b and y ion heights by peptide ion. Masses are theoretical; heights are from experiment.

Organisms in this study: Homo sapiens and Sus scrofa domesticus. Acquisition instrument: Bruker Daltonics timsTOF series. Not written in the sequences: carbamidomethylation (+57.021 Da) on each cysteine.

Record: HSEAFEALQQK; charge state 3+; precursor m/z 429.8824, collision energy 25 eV
225.098 40 b2
275.171 38 y2
354.141 64 b3
403.230 25 y3
425.178 64 b4
516.314 62 y4
572.246 100 b5
587.351 72 y5
701.289 50 b6
716.394 38 y6
772.326 36 b7

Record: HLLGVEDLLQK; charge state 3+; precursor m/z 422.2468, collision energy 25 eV
251.150 62 b2
275.171 53 y2
364.234 49 b3
388.255 51 y3
421.256 59 b4
501.340 45 y4
520.324 67 b5
616.366 100 y5
649.367 52 b6
745.409 62 y6
764.394 41 b7
877.478 39 b8

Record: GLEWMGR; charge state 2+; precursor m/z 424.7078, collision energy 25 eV
232.140 31 y2
300.155 25 b3
363.181 39 y3
549.260 100 y4
617.275 18 b5
678.303 63 y5

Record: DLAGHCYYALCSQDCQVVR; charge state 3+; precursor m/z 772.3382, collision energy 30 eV
274.187 21 y2
300.155 30 b3
373.256 31 y3
452.719 34 y7²⁺
490.700 41 b8²⁺
494.236 27 b5
496.235 42 y8²⁺
501.314 26 y4
526.219 51 b9²⁺
576.250 100 y9²⁺
582.761 55 b10²⁺
632.792 84 y10²⁺
654.266 44 b6
661.345 57 y5
662.776 29 b11²⁺
668.311 32 y11²⁺
706.292 27 b12²⁺
770.321 25 b13²⁺
776.372 44 y6
817.330 36 b7
827.835 32 b14²⁺
904.431 24 y7
907.850 24 b15²⁺
971.879 27 b16²⁺
980.393 31 b8
991.463 50 y8
1008.430 18 y16²⁺
1021.414 33 b17²⁺
1043.948 19 y17²⁺
1051.430 69 b9
1070.948 36 b18²⁺
1151.493 13 y9
1164.514 33 b10
1264.577 23 y10
1324.545 17 b11

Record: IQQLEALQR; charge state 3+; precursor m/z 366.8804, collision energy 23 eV
242.150 100 b2
303.178 62 y2
370.208 45 b3
416.262 83 y3
483.293 58 b4
487.299 91 y4
493.275 73 y8²⁺
612.335 52 b5
616.341 51 y5

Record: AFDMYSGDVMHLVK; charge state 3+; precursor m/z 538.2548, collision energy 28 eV
334.140 50 b3
359.265 53 y3
363.720 78 y6²⁺
421.234 62 y7²⁺
449.744 87 y8²⁺
496.324 53 y4
574.792 88 y10²⁺
627.365 46 y5
640.312 100 y11²⁺
726.433 30 y6
841.460 24 y7
887.324 61 b8
898.482 10 y8
985.514 20 y9
1148.577 32 y10

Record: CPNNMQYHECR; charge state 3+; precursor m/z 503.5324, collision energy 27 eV
335.150 29 y2
372.134 95 b3
464.192 54 y3
486.177 55 b4
512.210 64 y7²⁺
569.232 73 y8²⁺
601.251 100 y4
617.217 37 b5
626.253 93 y9²⁺
674.780 73 y10²⁺
745.276 40 b6
764.314 69 y5
892.373 77 y6
1023.414 87 y7

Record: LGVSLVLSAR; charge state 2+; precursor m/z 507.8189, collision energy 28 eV
333.188 48 y3
357.213 34 b4
446.272 51 y4
470.297 18 b5
545.341 55 y5
569.366 18 b6
658.425 31 y6
745.457 100 y7
844.525 25 y8
901.547 28 y9

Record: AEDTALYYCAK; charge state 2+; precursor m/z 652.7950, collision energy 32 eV
316.114 80 b3
378.181 57 y3
541.244 25 y4
601.283 61 b6
704.307 56 y5
817.391 74 y6
888.428 100 y7
989.476 61 y8
1104.503 32 y9

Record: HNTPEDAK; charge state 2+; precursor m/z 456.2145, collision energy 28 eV
218.150 69 y2
252.109 88 b2
333.177 39 y3
353.157 76 b3
462.219 100 y4
559.272 85 y5
579.252 71 b5
660.320 70 y6
694.279 61 b6
765.316 97 b7
774.363 53 y7